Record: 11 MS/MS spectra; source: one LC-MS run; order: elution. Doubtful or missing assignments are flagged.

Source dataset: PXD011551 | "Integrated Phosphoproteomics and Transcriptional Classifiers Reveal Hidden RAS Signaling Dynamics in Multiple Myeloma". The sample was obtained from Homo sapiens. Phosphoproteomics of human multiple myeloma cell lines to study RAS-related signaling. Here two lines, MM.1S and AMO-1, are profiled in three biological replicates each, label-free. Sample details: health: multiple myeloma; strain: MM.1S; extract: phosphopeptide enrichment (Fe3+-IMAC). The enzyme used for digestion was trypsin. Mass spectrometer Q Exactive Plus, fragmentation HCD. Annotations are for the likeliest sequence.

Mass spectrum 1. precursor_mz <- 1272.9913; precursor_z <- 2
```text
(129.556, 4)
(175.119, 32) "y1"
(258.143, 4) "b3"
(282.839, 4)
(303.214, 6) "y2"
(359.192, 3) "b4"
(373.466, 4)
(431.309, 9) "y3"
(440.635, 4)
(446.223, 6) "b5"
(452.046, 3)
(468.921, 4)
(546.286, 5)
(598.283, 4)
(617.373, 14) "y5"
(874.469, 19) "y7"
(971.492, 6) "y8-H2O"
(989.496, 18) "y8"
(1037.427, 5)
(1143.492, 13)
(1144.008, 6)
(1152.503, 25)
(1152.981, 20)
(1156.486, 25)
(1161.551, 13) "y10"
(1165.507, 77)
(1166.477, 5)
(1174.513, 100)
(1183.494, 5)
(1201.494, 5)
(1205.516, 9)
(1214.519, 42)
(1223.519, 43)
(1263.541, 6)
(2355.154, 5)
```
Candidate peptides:
1. TGVTSTS[Phospho]DS[Phospho]EEEGDDQEGEKKR isolated at M+1 (0.40)
2. TGVTST[Phospho]S[Phospho]DSEEEGDDQEGEKKR isolated at M+1 (0.20)
3. TGVTST[Phospho]SDS[Phospho]EEEGDDQEGEKKR isolated at M+1 (0.20)
4. another sequence or form (0.20)
Too few site-determining ions to place the modification firmly.
Observed mass: 2543.968 Da (M+1 peak)

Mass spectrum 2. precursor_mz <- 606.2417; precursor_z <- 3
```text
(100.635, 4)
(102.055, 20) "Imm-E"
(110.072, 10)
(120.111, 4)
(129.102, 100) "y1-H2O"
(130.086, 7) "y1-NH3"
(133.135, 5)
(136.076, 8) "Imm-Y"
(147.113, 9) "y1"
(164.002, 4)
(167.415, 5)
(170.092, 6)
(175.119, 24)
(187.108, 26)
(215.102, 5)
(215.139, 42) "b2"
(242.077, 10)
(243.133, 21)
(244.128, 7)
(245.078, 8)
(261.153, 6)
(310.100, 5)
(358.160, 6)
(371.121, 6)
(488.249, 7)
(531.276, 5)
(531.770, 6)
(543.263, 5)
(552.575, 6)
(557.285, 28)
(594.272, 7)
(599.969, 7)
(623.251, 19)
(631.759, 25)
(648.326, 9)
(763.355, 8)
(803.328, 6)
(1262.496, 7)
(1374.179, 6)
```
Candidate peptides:
1. TLPDANTDFYY[Phospho]EC[Carbamidomethyl]K (0.25)
2. KDT[Phospho]NKDEEEC[Carbamidomethyl]NEPK isolated at M+1 (0.25)
3. another sequence or form (0.50)
The evidence is split between these peptides.
Observed mass: 1815.703 Da

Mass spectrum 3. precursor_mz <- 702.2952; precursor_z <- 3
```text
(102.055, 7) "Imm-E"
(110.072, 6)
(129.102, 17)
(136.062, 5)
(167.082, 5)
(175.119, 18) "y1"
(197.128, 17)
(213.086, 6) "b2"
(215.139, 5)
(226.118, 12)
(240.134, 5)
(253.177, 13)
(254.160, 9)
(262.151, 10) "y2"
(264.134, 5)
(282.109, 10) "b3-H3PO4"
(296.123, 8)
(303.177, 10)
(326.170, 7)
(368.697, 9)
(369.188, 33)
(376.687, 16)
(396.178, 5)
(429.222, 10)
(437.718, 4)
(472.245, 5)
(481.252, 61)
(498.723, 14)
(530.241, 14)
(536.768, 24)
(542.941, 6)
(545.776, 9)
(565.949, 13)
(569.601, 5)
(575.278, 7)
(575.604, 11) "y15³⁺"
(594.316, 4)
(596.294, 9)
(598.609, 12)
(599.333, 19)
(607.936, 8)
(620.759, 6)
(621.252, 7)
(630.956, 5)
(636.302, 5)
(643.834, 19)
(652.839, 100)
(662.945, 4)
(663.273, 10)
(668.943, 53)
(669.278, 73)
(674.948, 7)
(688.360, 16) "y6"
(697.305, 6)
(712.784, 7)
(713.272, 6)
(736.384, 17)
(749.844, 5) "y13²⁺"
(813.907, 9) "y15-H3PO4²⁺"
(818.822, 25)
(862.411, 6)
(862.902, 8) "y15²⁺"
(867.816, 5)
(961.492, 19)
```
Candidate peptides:
1. DPS[Phospho]PESNKKGES[Phospho]PSLESR isolated at M+1 (0.60)
2. DPS[Phospho]PES[Phospho]NKKGESPSLESR isolated at M+1 (0.20)
3. another sequence or form (0.20)
Too few site-determining ions to place the modification firmly.
Observed mass: 2103.864 Da (M+1 peak)

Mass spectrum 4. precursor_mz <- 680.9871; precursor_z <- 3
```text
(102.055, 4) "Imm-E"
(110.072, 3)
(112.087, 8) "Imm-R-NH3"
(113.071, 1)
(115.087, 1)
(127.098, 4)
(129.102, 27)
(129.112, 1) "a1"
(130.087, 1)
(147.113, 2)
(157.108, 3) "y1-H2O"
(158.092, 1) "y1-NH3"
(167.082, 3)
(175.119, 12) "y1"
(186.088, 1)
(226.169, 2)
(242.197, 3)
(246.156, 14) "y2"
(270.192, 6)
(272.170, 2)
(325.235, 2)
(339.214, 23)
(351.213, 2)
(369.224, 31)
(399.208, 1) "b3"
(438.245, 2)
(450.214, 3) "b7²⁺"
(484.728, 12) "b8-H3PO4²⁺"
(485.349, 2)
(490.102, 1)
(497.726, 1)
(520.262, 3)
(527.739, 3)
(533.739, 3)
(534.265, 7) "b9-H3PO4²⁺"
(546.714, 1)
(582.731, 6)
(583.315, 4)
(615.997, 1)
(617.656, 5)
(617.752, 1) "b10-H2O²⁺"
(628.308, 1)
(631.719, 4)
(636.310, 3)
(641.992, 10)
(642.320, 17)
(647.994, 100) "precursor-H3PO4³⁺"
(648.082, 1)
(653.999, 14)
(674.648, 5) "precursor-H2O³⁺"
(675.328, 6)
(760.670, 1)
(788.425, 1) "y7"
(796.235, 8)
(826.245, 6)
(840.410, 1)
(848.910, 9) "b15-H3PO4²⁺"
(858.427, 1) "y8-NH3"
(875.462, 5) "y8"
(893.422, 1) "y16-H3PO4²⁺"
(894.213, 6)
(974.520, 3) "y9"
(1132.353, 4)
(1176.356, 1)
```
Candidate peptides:
1. RQNPSRC[Carbamidomethyl]S[Phospho]VSLSNVEAR isolated at M+1 (0.75)
2. RQNPS[Phospho]RC[Carbamidomethyl]SVSLSNVEAR isolated at M+1 (0.20)
Too few site-determining ions to place the modification firmly.
Observed mass: 2039.939 Da (M+1 peak)

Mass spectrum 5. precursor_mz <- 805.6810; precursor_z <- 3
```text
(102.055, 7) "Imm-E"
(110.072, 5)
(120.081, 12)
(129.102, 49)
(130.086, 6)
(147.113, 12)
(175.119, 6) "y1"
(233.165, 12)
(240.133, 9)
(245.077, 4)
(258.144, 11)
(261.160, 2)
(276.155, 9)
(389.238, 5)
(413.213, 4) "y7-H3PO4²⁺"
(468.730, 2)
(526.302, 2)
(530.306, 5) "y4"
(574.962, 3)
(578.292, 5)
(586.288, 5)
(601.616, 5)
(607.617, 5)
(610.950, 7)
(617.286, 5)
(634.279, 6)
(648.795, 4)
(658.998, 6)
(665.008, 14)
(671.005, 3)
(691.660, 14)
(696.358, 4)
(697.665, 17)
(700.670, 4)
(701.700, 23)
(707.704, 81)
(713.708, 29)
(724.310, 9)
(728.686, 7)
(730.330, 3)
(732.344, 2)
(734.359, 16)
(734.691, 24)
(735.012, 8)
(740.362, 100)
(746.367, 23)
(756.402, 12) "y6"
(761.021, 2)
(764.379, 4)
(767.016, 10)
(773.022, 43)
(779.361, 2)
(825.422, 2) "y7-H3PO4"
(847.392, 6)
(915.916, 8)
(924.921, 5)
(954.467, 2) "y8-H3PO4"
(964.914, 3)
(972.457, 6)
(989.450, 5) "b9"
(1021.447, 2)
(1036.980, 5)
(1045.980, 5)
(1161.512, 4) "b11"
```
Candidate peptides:
1. TLRESDSAEGDEAES[Phospho]PEQQVR isolated at M+2 (0.90)
Observed mass: 2414.021 Da (M+2 peak)

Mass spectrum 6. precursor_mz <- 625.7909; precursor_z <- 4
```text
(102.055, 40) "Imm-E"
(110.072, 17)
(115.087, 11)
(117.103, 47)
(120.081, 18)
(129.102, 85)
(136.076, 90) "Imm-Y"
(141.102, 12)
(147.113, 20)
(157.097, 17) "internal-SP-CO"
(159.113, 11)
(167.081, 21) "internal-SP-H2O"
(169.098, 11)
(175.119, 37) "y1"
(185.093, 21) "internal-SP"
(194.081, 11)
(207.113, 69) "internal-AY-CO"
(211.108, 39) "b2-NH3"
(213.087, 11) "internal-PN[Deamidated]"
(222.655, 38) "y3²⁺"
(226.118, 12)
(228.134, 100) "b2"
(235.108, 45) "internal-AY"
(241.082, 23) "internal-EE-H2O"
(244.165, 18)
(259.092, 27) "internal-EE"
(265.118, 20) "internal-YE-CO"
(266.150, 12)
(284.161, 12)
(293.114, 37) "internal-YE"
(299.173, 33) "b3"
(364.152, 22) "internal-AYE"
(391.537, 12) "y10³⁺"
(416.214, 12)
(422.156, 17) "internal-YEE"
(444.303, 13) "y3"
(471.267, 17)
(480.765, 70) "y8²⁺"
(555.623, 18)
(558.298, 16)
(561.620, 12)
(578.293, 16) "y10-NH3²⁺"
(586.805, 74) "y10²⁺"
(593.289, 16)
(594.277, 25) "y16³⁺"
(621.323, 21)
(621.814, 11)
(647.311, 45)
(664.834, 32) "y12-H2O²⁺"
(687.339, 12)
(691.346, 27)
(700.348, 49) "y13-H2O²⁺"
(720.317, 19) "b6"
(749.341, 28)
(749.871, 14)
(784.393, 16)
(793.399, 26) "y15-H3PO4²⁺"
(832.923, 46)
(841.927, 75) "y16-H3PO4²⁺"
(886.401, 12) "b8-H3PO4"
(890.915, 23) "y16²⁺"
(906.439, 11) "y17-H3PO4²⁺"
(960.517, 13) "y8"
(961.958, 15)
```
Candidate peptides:
1. VQAYEEPS[Phospho]VASSPN[Deamidated]GKESDLRR (0.65)
2. another sequence or form (0.35)
Observed mass: 2499.134 Da

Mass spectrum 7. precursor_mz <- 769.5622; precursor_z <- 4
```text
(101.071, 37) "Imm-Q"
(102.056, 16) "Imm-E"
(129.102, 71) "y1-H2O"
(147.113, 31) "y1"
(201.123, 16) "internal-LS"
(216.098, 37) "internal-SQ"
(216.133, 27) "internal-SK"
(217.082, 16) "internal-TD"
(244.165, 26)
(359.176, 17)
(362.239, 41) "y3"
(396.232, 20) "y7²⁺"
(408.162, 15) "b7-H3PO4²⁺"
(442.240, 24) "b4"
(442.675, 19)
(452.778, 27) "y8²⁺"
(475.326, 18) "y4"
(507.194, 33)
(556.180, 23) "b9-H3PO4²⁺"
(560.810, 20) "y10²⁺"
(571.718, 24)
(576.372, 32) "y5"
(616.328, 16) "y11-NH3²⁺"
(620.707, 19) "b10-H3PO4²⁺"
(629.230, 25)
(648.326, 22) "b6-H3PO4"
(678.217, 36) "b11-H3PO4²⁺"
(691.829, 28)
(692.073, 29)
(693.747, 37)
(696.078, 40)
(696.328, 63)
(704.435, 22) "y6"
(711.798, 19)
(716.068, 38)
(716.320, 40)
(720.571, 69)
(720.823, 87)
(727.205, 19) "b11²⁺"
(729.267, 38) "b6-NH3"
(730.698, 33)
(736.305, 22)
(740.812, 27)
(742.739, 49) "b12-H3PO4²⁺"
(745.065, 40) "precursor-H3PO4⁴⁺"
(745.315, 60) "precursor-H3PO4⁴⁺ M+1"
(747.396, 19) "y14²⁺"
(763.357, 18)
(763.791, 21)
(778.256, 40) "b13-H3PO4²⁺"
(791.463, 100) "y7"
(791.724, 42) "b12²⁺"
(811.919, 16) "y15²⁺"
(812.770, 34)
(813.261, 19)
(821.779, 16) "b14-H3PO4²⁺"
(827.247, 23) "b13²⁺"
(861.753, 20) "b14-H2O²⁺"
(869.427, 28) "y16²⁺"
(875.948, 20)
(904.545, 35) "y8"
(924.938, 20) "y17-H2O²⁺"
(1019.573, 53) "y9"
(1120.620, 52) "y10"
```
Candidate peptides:
1. GLRDS[Phospho]HS[Phospho]S[Phospho]EEDEASSQTDLSQTISKK (0.98)
Observed mass: 3074.220 Da

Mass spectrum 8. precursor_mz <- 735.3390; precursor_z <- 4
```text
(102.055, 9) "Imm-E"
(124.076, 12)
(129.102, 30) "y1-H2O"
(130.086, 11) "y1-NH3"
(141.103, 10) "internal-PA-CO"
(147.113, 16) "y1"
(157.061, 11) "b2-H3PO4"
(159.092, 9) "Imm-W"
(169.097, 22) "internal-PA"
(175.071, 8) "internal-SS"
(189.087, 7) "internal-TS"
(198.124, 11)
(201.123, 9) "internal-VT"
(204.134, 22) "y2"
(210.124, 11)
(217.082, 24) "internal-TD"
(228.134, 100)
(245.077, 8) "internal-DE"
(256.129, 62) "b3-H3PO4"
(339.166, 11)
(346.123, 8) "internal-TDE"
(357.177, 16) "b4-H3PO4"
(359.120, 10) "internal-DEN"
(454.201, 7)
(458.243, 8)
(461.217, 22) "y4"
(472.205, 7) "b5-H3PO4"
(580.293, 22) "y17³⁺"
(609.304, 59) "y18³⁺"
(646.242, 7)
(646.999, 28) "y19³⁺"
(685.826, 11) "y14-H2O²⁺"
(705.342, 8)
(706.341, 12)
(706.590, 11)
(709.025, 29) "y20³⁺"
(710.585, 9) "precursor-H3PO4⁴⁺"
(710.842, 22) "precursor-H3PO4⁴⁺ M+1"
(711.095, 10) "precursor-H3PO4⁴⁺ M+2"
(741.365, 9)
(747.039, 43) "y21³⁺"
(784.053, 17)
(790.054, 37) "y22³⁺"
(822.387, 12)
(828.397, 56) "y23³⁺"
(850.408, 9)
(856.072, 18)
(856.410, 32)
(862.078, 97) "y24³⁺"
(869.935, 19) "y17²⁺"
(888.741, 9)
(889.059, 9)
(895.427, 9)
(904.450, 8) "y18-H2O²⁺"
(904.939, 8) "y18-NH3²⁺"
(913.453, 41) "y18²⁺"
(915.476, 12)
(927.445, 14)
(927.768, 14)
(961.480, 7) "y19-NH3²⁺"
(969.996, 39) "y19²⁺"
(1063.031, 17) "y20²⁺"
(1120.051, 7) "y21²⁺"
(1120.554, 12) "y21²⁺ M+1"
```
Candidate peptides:
1. SS[Phospho]VTDENWLSPRPASGPSSRPTSPC[Carbamidomethyl]GK isolated at M+1 (0.40)
2. S[Phospho]SVTDENWLSPRPASGPSSRPTSPC[Carbamidomethyl]GK isolated at M+1 (0.25)
3. SSVT[Phospho]DENWLSPRPASGPSSRPTSPC[Carbamidomethyl]GK isolated at M+1 (0.25)
Too few site-determining ions to place the modification firmly.
Observed mass: 2937.327 Da (M+1 peak)

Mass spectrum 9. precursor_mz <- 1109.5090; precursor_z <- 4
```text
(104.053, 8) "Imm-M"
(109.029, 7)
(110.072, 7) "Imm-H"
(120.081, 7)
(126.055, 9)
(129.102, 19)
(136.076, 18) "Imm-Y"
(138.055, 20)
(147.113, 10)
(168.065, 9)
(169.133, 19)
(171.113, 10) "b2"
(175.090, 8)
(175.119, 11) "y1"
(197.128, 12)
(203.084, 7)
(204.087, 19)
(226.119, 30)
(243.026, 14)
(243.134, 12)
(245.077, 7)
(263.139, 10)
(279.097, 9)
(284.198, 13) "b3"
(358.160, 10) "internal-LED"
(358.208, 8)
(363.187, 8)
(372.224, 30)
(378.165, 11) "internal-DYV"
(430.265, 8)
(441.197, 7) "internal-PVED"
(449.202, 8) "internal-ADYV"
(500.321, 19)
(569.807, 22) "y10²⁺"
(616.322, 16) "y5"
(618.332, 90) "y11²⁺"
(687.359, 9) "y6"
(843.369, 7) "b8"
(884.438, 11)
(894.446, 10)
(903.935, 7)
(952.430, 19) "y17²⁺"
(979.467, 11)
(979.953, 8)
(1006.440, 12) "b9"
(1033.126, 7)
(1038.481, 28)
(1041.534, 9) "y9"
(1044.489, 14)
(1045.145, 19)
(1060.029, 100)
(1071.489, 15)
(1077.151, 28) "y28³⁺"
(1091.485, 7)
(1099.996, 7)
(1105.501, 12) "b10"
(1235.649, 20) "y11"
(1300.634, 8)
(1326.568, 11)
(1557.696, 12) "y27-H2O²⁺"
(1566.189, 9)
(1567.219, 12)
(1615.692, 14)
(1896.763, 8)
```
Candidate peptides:
1. GLLEDEADYVVPVEDNDENYIHPTESSS[Phospho]PPPEKAPMVNR isolated at M+2 (0.40)
2. GLLEDEADYVVPVEDNDENYIHPTES[Phospho]SSPPPEKAPMVNR isolated at M+2 (0.25)
3. GLLEDEADYVVPVEDNDENYIHPT[Phospho]ESSSPPPEKAPMVNR isolated at M+2 (0.10)
4. GLLEDEADYVVPVEDNDENYIHPTESS[Phospho]SPPPEKAPMVNR isolated at M+2 (0.10)
5. another sequence or form (0.15)
Too few site-determining ions to place the modification firmly.
Observed mass: 4434.007 Da (M+2 peak)

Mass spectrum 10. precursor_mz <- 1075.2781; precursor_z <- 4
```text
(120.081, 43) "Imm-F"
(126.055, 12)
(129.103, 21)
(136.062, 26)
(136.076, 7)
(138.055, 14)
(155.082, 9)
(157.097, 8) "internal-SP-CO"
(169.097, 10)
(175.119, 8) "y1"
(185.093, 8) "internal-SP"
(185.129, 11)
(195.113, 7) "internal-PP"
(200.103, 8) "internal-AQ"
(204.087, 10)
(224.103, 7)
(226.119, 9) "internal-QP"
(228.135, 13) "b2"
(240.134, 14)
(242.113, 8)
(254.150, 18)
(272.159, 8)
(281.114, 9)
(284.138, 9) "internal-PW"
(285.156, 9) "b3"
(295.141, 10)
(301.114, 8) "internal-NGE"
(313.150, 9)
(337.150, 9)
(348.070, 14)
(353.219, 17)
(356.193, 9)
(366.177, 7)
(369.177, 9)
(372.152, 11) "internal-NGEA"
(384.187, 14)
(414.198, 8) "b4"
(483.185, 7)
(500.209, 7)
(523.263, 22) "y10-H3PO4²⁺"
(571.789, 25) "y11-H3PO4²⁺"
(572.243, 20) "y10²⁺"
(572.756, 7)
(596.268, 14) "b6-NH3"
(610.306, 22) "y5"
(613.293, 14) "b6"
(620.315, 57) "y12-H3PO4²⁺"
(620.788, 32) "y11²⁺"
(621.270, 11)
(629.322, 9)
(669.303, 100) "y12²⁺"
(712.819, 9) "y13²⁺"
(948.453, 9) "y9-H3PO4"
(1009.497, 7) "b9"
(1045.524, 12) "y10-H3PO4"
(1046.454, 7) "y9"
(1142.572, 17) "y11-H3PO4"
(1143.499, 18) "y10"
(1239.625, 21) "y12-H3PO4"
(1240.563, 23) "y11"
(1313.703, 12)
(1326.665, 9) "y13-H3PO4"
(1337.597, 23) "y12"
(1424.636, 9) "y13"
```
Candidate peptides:
1. INGEAQPWLSTSTEGLKIPMTPTSSFVSPPPPTAS[Phospho]PHSNR isolated at M+1 (0.80)
2. INGEAQPWLSTSTEGLKIPMTPTSSFVSPPPPT[Phospho]ASPHSNR isolated at M+1 (0.10)
Too few site-determining ions to place the modification firmly.
Observed mass: 4297.083 Da (M+1 peak)

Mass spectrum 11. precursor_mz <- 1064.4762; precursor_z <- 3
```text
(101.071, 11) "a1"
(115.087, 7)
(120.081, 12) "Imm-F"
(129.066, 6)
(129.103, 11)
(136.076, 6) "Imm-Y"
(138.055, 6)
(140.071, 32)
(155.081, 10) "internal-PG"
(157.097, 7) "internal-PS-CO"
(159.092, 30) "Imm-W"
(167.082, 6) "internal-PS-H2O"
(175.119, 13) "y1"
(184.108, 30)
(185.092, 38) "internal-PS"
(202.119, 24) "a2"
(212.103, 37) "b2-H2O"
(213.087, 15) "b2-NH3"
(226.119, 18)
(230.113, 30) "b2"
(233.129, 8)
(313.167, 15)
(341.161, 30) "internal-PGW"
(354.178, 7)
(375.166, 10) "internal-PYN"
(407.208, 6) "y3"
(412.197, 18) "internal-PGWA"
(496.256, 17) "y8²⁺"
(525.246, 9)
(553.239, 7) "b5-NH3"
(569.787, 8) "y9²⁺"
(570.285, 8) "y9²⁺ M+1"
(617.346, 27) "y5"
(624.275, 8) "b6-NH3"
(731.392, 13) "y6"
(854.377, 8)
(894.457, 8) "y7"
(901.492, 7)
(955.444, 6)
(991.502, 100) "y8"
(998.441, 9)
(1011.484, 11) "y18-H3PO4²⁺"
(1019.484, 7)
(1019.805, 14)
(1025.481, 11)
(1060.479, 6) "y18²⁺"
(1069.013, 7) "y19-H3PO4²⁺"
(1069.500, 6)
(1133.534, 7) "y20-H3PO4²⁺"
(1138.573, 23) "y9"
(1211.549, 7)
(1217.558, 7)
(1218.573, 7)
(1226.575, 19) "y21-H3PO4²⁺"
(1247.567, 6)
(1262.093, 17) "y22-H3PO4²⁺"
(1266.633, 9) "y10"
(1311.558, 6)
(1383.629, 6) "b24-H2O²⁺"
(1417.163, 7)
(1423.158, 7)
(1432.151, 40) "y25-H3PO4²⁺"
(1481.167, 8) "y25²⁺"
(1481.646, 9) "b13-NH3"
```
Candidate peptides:
1. QTPGWAWEDRPSSTGS[Phospho]TQFPYNPLTMR isolated at M+1 (0.40)
2. QTPGWAWEDRPSST[Phospho]GSTQFPYNPLTMR isolated at M+1 (0.20)
3. QTPGWAWEDRPSSTGST[Phospho]QFPYNPLTMR isolated at M+1 (0.15)
4. QTPGWAWEDRPS[Phospho]STGSTQFPYNPLTMR isolated at M+1 (0.10)
Too few site-determining ions to place the modification firmly.
Observed mass: 3190.407 Da (M+1 peak)